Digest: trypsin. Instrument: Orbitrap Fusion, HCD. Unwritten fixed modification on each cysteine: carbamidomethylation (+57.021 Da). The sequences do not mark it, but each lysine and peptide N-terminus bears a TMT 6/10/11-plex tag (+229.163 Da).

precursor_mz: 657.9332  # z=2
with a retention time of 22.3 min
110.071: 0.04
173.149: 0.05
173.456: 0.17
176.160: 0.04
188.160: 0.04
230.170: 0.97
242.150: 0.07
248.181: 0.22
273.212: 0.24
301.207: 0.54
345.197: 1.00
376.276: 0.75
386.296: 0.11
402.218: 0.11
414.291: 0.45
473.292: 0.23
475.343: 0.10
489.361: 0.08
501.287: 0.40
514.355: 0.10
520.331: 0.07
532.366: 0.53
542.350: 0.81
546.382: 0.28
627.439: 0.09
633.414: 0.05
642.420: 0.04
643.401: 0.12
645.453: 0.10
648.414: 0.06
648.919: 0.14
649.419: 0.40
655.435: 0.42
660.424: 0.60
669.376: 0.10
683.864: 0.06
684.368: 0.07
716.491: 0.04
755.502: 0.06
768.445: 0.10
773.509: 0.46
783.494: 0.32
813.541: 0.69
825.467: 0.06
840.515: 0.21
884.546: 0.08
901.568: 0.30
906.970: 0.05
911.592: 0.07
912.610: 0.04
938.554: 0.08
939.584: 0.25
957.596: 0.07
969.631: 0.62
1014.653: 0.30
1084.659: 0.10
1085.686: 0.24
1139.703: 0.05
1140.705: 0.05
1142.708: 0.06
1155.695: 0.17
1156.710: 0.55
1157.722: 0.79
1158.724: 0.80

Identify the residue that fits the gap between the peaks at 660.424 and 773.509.
Peak-to-peak difference 113.085; matches leucine or isoleucine (L/I), residue mass 113.084.

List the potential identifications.
ALQIQGVK (99%)

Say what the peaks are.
{"intact tag": 230.170, "internal-LQ": 242.150, "a1": 273.212, "b1": 301.207, "y1": 376.276, "a2": 386.296, "b2": 414.291, "y2": 475.343, "a3": 514.355, "y3": 532.366, "b3": 542.350, "a4": 627.439, "y4-NH3": 643.401, "prec-H2O++": 648.919, "prec-NH3++": 649.419, "b4": 655.435, "y4": 660.424, "a5": 755.502, "y5": 773.509, "b5": 783.494, "b6": 840.515, "y6-NH3": 884.546, "y6": 901.568, "a7": 911.592, "b7": 939.584, "y7": 1014.653}

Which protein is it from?
Coiled-coil domain-containing protein 183 (CCDC183, Q5T5S1), residues 28 to 35.